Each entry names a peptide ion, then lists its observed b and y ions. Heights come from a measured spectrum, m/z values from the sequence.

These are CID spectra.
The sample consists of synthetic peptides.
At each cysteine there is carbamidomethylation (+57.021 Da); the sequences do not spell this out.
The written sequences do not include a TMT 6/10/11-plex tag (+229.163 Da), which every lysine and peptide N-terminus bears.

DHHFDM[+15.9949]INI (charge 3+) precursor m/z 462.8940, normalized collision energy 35
'246.145': 40 (y(2)+)
'345.197': 30 (b(1)+)
'441.209': 10 (b(5)++)
'453.213': 20 (y(7)++)
'514.727': 50 (b(6)++)
'521.742': 50 (y(8)++)
'571.269': 150 (b(7)++)
'619.315': 40 (b(3)+)
'628.290': 999 (b(8)++)

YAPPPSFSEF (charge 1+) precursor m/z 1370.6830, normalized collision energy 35
'393.234': 20 (b(1)+)
'464.271': 90 (b(2)+)
'561.323': 30 (b(3)+)
'713.314': 70 (y(6)+)
'810.367': 330 (y(7)+)
'842.461': 20 (b(6)+)
'907.420': 999 (y(8)+)
'978.457': 100 (y(9)+)
'989.529': 30 (b(7)+)
'1076.561': 20 (b(8)+)
'1205.604': 50 (b(9)+)

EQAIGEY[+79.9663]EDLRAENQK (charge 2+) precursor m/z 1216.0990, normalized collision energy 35
'359.213': 30 (b(1)+)
'376.276': 70 (y(1)+)
'487.271': 120 (b(2)+)
'504.334': 30 (y(2)+)
'558.308': 180 (b(3)+)
'601.838': 30 (y(8)++)
'618.377': 120 (y(3)+)
'671.393': 260 (b(4)+)
'728.414': 80 (b(5)+)
'747.420': 40 (y(4)+)
'818.457': 110 (y(5)+)
'857.457': 150 (b(6)+)
'880.906': 20 (y(12)++)
'937.448': 30 (y(13)++)
'964.435': 20 (b(14)++)
'972.967': 40 (y(14)++)
'974.558': 100 (y(6)+)
'1028.465': 270 (b(15)++)
'1087.642': 999 (y(7)+)
'1100.486': 40 (b(7)+)
'1202.669': 60 (y(8)+)
'1229.529': 40 (b(8)+)
'1331.712': 20 (y(9)+)
'1344.556': 659 (b(9)+)
'1457.640': 40 (b(10)+)
'1574.741': 50 (y(10)+)
'1613.741': 60 (b(11)+)
'1684.778': 20 (b(12)+)
'1703.784': 20 (y(11)+)
'1760.805': 150 (y(12)+)
'1813.821': 80 (b(13)+)
'1873.889': 40 (y(13)+)
'1927.864': 40 (b(14)+)
'1944.927': 40 (y(14)+)

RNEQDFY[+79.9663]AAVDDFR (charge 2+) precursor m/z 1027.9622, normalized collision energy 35
'322.187': 470 (y(2)+)
'386.271': 50 (b(1)+)
'437.214': 220 (y(3)+)
'500.314': 110 (b(2)+)
'518.710': 20 (y(8)++)
'552.241': 60 (y(4)+)
'629.357': 170 (b(3)+)
'631.774': 20 (b(7)++)
'649.758': 10 (y(10)++)
'651.310': 30 (y(5)+)
'667.292': 20 (b(8)++)
'702.811': 40 (b(9)++)
'722.347': 60 (y(6)+)
'752.345': 30 (b(10)++)
'757.415': 120 (b(4)+)
'778.309': 110 (y(12)++)
'793.384': 80 (y(7)+)
'809.859': 70 (b(11)++)
'835.330': 20 (y(13)++)
'867.372': 40 (b(12)++)
'872.442': 999 (b(5)+)
'940.906': 90 (b(13)++)
'1019.511': 200 (b(6)+)
'1036.414': 20 (y(8)+)
'1183.482': 609 (y(9)+)
'1262.540': 50 (b(7)+)
'1298.509': 70 (y(10)+)
'1333.578': 60 (b(8)+)
'1404.615': 40 (b(9)+)
'1426.568': 20 (y(11)+)
'1503.683': 80 (b(10)+)
'1555.610': 40 (y(12)+)
'1618.710': 360 (b(11)+)
'1669.653': 50 (y(13)+)
'1733.737': 549 (b(12)+)
'1880.805': 40 (b(13)+)

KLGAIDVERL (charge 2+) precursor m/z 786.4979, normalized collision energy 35
'288.203': 80 (y(2)+)
'417.246': 20 (y(3)+)
'471.331': 20 (b(5)++)
'516.314': 679 (y(4)+)
'528.845': 340 (b(6)++)
'578.379': 70 (b(7)++)
'587.428': 210 (b(1)+)
'631.341': 40 (y(5)+)
'642.900': 120 (b(8)++)
'700.512': 190 (b(2)+)
'720.951': 460 (b(9)++)
'744.425': 20 (y(6)+)
'757.534': 90 (b(3)+)
'815.462': 20 (y(7)+)
'828.571': 70 (b(4)+)
'872.484': 130 (y(8)+)
'941.655': 80 (b(5)+)
'985.568': 180 (y(9)+)
'1056.682': 999 (b(6)+)
'1155.750': 40 (b(7)+)
'1284.793': 160 (b(8)+)